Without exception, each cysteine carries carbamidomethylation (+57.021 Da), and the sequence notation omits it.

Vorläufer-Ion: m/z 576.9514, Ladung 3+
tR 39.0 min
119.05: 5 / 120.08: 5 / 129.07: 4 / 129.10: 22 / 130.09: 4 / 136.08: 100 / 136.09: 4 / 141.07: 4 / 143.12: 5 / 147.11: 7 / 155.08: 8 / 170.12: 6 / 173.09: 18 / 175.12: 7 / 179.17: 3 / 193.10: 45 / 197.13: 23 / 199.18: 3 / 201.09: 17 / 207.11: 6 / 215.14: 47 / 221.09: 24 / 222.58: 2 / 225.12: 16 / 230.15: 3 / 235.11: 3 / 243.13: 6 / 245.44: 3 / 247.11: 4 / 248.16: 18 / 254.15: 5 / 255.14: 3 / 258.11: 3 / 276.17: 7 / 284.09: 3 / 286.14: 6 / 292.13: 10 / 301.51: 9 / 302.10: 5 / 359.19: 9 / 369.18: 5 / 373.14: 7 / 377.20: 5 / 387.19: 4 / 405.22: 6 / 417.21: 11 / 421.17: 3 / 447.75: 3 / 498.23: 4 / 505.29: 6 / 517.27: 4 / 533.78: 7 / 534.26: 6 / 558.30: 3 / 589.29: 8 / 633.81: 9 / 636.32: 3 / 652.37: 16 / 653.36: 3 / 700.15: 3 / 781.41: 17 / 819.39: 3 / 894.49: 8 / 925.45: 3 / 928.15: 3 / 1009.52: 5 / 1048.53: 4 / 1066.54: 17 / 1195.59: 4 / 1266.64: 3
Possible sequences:
  ELGYAEGDIEFKETK	99%
PTMs: none; Formula: C77H117N17O28; Theoretical neutral mass: 1727.8254 Da; Mass error: +4.0 ppm; Intensity explained: 77%; Observed mass: 1727.832 Da; Residues whose order the peaks leave open: E1-L2, G3-Y4
Labelled peaks: F immonium 120.08; y1-18 129.10; y1-17 130.09; Y immonium 136.08; y1 147.11; int. AE-28 173.09; int. GY-28 193.10; int. AE 201.09; int. YA-28 207.11; a2 215.14; int. GY 221.09; b2-18 225.12; y2-18 230.15; int. YA 235.11; b2 243.13; y2 248.16; int. AEG 258.11; int. FK 276.17; int. EGD-18 284.09; int. GYA 292.13; int. EGD 302.10; y3-18 359.19; int. AEGD 373.14; y3 377.20; int. EFK 405.22; int. GYAE 421.17; y7^2 447.75; y4 505.29; y9^2 533.78; b5 534.26; y10-18^2 589.29; y11^2 633.81; y5 652.37; y6 781.41; y7 894.49; y8 1009.52; y9-18 1048.53; y9 1066.54; y10 1195.59; y11 1266.64

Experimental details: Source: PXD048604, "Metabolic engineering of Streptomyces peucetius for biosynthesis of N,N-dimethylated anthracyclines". Organism: Streptomyces peucetius subsp. caesius. Enzymatic digestion was performed using trypsin. Mass spectrometer Q Exactive HF, fragmentation HCD.